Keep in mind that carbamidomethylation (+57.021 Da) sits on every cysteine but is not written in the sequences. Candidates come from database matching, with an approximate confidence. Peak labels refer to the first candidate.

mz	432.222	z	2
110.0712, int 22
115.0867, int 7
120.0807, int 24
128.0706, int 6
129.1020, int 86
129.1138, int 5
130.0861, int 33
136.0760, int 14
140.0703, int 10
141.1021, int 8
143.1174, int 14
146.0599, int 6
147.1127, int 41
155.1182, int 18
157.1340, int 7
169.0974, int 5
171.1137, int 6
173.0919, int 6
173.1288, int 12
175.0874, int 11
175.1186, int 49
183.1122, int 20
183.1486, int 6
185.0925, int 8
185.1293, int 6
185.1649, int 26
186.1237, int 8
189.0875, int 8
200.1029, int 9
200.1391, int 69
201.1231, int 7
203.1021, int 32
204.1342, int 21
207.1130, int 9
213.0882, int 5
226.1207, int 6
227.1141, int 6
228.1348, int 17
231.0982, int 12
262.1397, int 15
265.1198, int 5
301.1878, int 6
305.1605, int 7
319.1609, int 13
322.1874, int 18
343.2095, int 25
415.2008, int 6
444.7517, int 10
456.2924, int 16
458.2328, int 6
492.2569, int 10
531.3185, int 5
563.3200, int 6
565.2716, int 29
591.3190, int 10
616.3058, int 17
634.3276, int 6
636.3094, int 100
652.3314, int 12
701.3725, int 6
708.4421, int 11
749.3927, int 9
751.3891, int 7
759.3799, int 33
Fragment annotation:
  175.12 y1 +R
  322.19 y2 +F
  565.27 y4 +NE
  636.31 y5 +A
  749.39 y6 +L
  228.13 b2 +NL
  305.16 y2-NH3
  200.14 a2
  120.08 imm(F)
  129.11 imm(R)
Assignment: NLANEFR
Conf.: very high
Modified residues: none
Residues whose order the peaks leave open: N4-E5

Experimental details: The study's record names Homo sapiens and Mus musculus. Experimental condition: strain: C57BL/6; material: cerebellum; genotype: Sacs knockout; extract: whole tissue lysate (8 M urea); method: Orbitrap Exploris 480. The peptides result from digestion with trypsin. Tandem mass spectra were obtained by HCD.